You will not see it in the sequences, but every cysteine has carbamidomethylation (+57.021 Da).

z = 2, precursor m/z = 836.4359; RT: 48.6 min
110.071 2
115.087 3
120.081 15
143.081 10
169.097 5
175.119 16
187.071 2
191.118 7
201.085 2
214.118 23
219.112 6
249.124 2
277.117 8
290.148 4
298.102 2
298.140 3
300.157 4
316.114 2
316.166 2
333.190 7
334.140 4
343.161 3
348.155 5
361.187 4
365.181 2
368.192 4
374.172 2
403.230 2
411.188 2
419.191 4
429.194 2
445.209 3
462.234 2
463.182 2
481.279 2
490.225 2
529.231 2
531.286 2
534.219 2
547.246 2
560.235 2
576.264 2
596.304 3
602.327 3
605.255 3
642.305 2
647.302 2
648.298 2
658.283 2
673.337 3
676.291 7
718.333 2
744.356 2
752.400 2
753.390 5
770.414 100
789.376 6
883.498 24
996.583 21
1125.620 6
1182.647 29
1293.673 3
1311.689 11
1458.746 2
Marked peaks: y1 at 175.119; y2 at 290.148; y3 at 403.230; y4 at 531.286; y5 at 602.327; y7 at 770.414; y8 at 883.498; y9 at 996.583; y10 at 1125.620; y11 at 1182.647; y12 at 1311.689; y13 at 1458.746; b2 at 143.081; b3 at 214.118; b4 at 361.187; b5 at 490.225; b6 at 547.246; b7 at 676.291; b8 at 789.376; y7-H2O at 752.400; y7-NH3 at 753.390; y12-H2O at 1293.673; b7-H2O at 658.283; a2 at 115.087; a4 at 333.190; a5 at 462.234; a7 at 648.298; PA internal at 169.097; EG internal at 187.071; AF-CO internal at 191.118; AF internal at 219.112; FE-CO internal at 249.124; FE internal at 277.117; EGE-H2O internal at 298.102; GEL internal at 300.157; EGE internal at 316.114; FEG internal at 334.140; AFE internal at 348.155; PAAQ internal at 368.192; AAFE internal at 419.191; FEGE internal at 463.182; PAAQI internal at 481.279; PAAQID internal at 596.304; imm. F at 120.081
What it could be:
* AAAFEGELIPAAQIDR [0.99]
Error: -3.3 ppm | Share of listed intensity explained: 90% | Backbone bonds with an ion: 13 of 15 | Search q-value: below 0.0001 | Order not fixed by the main ion series: P10-A11

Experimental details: The sample was digested using trypsin. Tandem mass spectra were obtained on Q Exactive by means of HCD fragmentation.